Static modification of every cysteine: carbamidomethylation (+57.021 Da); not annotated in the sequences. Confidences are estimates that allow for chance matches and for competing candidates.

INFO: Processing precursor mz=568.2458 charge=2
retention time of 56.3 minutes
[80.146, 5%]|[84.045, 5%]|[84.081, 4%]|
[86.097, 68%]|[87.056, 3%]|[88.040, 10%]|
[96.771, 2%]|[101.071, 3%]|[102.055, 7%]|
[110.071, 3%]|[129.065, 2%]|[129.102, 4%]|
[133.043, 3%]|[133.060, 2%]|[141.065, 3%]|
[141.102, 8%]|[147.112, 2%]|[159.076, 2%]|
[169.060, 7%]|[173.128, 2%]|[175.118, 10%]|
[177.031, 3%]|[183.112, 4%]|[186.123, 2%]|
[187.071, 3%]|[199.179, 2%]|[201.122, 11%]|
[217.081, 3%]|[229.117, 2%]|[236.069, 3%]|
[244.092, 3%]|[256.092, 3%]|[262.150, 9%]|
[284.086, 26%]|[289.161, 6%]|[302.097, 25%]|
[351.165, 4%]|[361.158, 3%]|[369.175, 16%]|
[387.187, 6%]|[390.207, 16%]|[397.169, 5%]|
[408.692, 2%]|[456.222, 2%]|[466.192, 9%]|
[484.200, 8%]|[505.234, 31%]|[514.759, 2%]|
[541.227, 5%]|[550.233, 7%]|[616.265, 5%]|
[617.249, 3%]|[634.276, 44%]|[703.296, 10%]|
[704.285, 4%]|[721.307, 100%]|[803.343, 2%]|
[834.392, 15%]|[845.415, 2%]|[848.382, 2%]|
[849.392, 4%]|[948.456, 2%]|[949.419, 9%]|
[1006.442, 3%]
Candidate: EGDLSEDQSR - 0.99
PTMs: none | Molecular formula: C43H70N14O22 | Calculated mass: 1134.4789 Da | Error: -1.6 ppm | Cleavages seen: 9 of 9
Fragment assignments: 84.045 imm(E-H2O), 86.097 imm(L/I), 88.040 imm(D), 101.071 imm(Q), 102.055 a(1), 159.076 a(2), 169.060 b(2)-H2O, 173.128 int. LS-CO, 175.118 y(1), 183.112 int. LS-H2O, 187.071 b(2), 201.122 int. LS, 217.081 int. SE, 229.117 int. DL, 244.092 int. DQ, 262.150 y(2), 284.086 b(3)-H2O, 302.097 b(3), 361.158 y(6)²⁺, 390.207 y(3), 397.169 b(4)-H2O, 408.692 y(7)-H2O²⁺, 484.200 b(5)-H2O, 505.234 y(4), 616.265 y(5)-H2O, 617.249 y(5)-NH3, 634.276 y(5), 703.296 y(6)-H2O, 704.285 y(6)-NH3, 721.307 y(6), 834.392 y(7), 949.419 y(8), 1006.442 y(9)

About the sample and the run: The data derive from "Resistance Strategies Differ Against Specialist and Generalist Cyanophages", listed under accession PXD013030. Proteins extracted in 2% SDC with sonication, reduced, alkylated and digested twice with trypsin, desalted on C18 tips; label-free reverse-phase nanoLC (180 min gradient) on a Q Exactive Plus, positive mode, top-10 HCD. The sample: organism: Synechococcus; treatment: cyanophage infection. Protein cleavage by trypsin. Ions fragmented via HCD.